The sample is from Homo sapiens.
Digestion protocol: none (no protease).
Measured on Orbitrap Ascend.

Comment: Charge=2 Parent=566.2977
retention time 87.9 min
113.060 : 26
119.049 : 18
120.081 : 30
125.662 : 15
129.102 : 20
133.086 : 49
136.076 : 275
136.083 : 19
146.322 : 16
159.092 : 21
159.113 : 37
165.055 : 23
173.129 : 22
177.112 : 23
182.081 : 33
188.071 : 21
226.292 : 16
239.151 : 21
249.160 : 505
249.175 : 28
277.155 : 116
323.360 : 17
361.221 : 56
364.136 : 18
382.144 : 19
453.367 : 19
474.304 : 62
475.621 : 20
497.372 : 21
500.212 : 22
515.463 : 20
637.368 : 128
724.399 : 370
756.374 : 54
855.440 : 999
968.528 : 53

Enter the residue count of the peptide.
A total of 9 residues.

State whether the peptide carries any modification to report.
No reportable modification.

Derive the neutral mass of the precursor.
From (m/z − 1.00728) × 2 we get 1130.581 Da.

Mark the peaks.
136.076 is immonium Y; 249.160 is a2; 277.155 is b2; 361.221 is y3; 382.144 is int(MSY); 474.304 is y4; 637.368 is y5; 724.399 is y6; 855.440 is y7; 968.528 is y8

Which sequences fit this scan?
YIMSYISRV
How sure: 99%
Could also be: n/a

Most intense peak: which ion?
For m/z 855.440, the assignment is y7: the last 7 residues (MSYISRV), charge 1+.

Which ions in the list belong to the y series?
y3, y4, y5, y6, y7 and y8.

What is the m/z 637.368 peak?
m/z 637.368 corresponds to y5, i.e. the last 5 residues (YISRV), charge 1+.

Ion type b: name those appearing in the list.
b2.